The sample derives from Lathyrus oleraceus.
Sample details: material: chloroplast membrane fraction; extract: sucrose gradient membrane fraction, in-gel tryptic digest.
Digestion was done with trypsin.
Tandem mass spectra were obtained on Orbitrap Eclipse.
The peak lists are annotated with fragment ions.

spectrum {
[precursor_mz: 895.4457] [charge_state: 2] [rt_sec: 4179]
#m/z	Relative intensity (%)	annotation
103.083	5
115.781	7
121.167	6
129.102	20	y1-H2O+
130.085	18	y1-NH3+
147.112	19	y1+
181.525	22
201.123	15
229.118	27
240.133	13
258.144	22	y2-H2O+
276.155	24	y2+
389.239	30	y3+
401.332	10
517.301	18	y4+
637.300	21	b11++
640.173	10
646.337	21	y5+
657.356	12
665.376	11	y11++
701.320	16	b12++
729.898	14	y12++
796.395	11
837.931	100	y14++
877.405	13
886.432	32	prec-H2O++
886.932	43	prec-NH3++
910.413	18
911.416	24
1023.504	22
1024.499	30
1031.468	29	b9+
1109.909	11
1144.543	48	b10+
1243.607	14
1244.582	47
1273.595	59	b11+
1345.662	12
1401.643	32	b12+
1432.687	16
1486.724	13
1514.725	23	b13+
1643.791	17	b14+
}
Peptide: N(+0.98)SEELRETAIEQLEK
Match probability: 99%
Modified residues: deamidation on N1
Chemical formula: C74H124N20O31
Mass error: +1.5 ppm
Share of listed intensity explained: 63%
Bonds covered: 9 of 14
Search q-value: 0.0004
Precursor neutral mass: 1788.877 Da